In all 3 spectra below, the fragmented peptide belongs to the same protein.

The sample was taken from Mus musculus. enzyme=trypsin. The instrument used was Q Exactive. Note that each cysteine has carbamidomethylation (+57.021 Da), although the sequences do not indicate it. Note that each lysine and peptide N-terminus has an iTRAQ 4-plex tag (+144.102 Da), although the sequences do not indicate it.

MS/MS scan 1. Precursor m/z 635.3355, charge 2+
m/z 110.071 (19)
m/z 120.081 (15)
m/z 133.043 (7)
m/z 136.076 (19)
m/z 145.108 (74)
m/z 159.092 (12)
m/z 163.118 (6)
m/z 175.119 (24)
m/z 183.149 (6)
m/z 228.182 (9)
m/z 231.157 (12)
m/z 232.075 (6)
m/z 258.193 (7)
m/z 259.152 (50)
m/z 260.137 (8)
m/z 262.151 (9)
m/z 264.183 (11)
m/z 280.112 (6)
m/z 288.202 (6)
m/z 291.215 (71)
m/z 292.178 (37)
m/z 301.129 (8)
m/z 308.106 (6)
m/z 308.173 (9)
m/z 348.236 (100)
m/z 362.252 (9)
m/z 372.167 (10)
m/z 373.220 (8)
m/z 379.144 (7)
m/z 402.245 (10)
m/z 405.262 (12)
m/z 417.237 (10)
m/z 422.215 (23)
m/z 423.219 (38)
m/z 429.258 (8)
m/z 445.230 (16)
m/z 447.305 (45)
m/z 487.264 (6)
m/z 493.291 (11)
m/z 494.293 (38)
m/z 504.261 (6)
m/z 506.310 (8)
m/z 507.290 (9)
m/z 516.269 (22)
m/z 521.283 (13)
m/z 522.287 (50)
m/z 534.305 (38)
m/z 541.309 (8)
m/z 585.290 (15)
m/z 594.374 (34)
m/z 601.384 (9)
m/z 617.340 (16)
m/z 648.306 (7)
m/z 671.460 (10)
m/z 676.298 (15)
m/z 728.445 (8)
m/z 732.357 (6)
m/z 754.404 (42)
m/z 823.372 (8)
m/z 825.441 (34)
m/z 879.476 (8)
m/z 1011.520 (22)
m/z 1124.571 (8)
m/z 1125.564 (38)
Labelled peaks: 120.08 (F immonium); 133.04 (C(cam) immonium); 145.11 (intact tag); 159.09 (W immonium); 231.16 (a1); 232.08 (int. AC); 259.15 (b1); 280.11 (int. CF-CO); 291.22 (y1); 308.11 (int. CF); 348.24 (y2); 379.14 (int. ACF); 417.24 (a2); 445.23 (b2); 447.31 (y3); 516.27 (b3); 594.37 (y4); 648.31 (a4); 676.30 (b4); 754.40 (y5); 823.37 (b5); 825.44 (y6); 1011.52 (y7)
Call: NWACFVGK
Est. probability: 99%

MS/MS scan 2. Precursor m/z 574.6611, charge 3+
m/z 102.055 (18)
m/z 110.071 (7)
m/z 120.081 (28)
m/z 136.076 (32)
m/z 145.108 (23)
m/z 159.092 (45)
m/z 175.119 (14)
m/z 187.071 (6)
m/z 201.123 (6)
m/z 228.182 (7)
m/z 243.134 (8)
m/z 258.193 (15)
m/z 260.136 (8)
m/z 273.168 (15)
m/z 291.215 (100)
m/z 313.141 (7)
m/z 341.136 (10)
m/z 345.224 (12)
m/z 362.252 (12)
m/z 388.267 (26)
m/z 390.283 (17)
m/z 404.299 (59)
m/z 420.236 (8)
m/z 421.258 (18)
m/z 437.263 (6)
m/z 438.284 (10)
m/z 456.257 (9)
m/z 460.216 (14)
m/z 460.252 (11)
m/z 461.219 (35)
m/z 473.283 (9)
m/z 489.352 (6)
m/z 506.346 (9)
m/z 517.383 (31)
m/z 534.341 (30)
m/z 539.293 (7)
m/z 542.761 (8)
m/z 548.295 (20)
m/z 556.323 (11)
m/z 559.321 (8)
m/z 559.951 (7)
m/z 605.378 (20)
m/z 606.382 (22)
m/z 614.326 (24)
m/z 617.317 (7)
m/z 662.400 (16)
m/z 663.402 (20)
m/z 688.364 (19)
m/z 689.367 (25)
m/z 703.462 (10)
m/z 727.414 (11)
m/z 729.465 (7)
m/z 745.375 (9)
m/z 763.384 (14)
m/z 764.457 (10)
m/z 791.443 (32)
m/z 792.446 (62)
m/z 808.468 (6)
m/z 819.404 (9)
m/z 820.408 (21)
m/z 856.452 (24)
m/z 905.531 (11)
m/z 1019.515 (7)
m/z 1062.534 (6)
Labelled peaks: 102.06 (E immonium); 136.08 (Y immonium); 145.11 (intact tag); 159.09 (W immonium); 260.14 (b1); 291.22 (y1); 404.30 (y2); 456.26 (b3); 517.38 (y3); 539.29 (b4-H2O); 614.33 (b5); 703.46 (y4); 727.41 (b6); 856.45 (b7); 1019.52 (b8)
Call: DPVTGIEYWIIK
Est. probability: 99%

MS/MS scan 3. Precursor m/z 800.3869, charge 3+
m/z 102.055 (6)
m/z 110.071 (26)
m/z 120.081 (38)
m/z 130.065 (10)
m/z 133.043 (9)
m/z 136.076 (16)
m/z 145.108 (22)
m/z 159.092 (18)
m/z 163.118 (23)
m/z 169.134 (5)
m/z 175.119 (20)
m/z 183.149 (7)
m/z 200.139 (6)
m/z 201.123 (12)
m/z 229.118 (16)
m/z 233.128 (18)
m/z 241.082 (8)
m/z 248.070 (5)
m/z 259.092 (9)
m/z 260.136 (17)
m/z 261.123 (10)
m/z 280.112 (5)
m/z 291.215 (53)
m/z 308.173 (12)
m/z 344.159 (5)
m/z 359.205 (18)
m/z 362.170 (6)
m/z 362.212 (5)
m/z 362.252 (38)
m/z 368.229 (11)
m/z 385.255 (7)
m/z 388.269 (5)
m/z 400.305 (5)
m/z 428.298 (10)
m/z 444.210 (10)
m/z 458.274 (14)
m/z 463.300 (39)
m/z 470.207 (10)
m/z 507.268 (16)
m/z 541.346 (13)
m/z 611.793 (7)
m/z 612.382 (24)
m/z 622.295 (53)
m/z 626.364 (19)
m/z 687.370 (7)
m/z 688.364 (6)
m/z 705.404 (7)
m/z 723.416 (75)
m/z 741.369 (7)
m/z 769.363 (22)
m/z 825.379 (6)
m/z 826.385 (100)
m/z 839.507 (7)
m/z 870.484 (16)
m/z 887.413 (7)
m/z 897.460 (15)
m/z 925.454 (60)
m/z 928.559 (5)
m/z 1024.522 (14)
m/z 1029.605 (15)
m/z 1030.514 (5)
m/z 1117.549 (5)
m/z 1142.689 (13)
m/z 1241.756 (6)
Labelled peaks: 102.06 (E immonium); 120.08 (F immonium); 133.04 (C(cam) immonium); 136.08 (Y immonium); 145.11 (intact tag); 201.12 (int. VE-CO); 229.12 (int. VE); 233.13 (int. PY-CO); 241.08 (int. EE-H2O); 248.07 (int. SC); 259.09 (int. EE); 261.12 (int. PY); 291.22 (y1); 308.17 (b1); 344.16 (int. PYT-H2O); 362.17 (int. PYT); 362.21 (y5++); 362.25 (y2); 463.30 (y3); 507.27 (b3); 622.30 (b4); 626.36 (y4); 705.40 (y5-H2O); 723.42 (y5); 741.37 (a5); 769.36 (b5); 826.39 (b6); 870.48 (y6); 897.46 (a7); 925.45 (b7); 1024.52 (b8); 1030.51 (y7); 1117.55 (y8)
Call: YAQDFGVVEESCFPYTAK
Est. probability: 99%

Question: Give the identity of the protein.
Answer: Dipeptidyl peptidase 1 (Ctsc, P97821).

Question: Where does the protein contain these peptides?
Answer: NWACFVGK (133-140), YAQDFGVVEESCFPYTAK (309-326), DPVTGIEYWIIK (414-425).

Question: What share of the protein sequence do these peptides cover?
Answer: 38 of 462 amino acid residues (8%).